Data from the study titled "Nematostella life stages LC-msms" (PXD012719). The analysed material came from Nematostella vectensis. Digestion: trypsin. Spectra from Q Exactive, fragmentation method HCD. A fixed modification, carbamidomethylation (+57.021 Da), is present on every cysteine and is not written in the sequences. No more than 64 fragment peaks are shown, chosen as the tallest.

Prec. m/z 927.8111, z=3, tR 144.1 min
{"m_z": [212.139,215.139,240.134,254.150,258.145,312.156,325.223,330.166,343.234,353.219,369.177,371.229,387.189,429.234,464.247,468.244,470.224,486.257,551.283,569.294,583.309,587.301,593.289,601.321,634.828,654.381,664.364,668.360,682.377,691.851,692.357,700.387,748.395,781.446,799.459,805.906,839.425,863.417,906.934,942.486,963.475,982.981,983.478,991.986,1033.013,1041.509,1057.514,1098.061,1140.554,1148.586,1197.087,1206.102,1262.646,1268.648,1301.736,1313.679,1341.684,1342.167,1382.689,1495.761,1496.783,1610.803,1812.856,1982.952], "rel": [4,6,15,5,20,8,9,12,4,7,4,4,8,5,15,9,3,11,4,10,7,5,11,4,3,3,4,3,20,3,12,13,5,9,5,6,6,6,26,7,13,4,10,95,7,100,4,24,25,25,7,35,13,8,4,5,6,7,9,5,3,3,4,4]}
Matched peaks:
464.25  y4
593.29  y5
692.36  y6
839.43  y7
1140.55  y10
1268.65  y11
634.83  y11²⁺
1382.69  y12
691.85  y12²⁺
748.40  y13²⁺
1610.80  y14
805.91  y14²⁺
863.42  y15²⁺
1812.86  y16
906.93  y16²⁺
963.48  y17²⁺
1982.95  y18
991.99  y18²⁺
1098.06  y20²⁺
1148.59  y21²⁺
1206.10  y22²⁺
1262.65  y23²⁺
1341.68  y25²⁺
258.15  b3
371.23  b4
486.26  b5
587.30  b6
700.39  b7
799.46  b8
982.98  y18-H2O²⁺
983.48  y18-NH3²⁺
1033.01  y19-NH3²⁺
1197.09  y22-H2O²⁺
240.13  b3-H2O
353.22  b4-H2O
468.24  b5-H2O
569.29  b6-H2O
682.38  b7-H2O
781.45  b8-H2O
343.23  a4
215.14  int. TL
312.16  int. TLD-H2O
330.17  int. TLD
387.19  int. GTLD
429.23  int. DTLV
Possible sequences:
1) VGTLDTLVGLSDDLNKVDSFVESTTR	99%
Chemical formula: C119H197N31O45
Calculated mass: 2780.4080 Da
Error: +1.3 ppm
Share of listed intensity explained: 75%
Backbone bonds with an ion: 19 of 25
Species: Nematostella vectensis
Precursor neutral mass: 2780.411 Da
Order not shown by the fragments: G2-T3, V17-S19, S23-R26